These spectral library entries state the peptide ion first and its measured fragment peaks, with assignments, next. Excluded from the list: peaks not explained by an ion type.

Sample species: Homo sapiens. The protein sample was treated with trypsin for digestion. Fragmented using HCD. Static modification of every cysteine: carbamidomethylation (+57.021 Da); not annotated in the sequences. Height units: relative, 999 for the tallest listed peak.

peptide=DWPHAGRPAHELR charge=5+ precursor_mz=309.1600
382.2149 = 999 (y10^3 13C)
110.0730 = 932 (immonium H)
381.8800 = 873 (y10^3)
288.2068 = 843 (y2)
417.2509 = 633 (y3)
503.7867 = 631 (y9^2)
336.1939 = 570 (y9^3)
175.1215 = 532 (y1)
274.1219 = 400 (a2)
468.2708 = 288 (y8^2)
159.0936 = 239 (immonium W)
554.3123 = 187 (y4)
399.2377 = 173 (y3-H2O)
Estimated confidence: secure, 99%

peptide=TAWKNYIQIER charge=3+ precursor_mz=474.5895
145.0973 = 999 (a2)
545.3047 = 968 (y4)
935.4943 = 577 (y7)
159.0918 = 570 (immonium W)
175.1192 = 536 (y1)
417.2460 = 368 (y3)
173.0923 = 351 (b2)
136.0759 = 328 (immonium Y)
528.2796 = 314 (y4-NH3)
101.0716 = 277 (immonium Q)
764.3762 = 239 (b6)
821.4489 = 203 (y6)
527.2939 = 173 (y4-H2O)
658.3902 = 156 (y5)
304.1616 = 150 (y2)
Estimated confidence: secure, 99%

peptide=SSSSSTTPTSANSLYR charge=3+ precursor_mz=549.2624
652.3406 = 999 (y5)
810.4175 = 932 (y7)
1008.5213 = 823 (y9)
538.3017 = 713 (y4)
504.7609 = 628 (y9^2)
147.0773 = 618 (a2)
723.3831 = 589 (y6)
175.0723 = 312 (b2)
175.1202 = 251 (y1)
338.1833 = 248 (y2)
911.4603 = 217 (y8)
244.0958 = 202 (b3-H2O)
157.0616 = 159 (b2-H2O)
136.0763 = 146 (immonium Y)
Estimated confidence: secure, 99%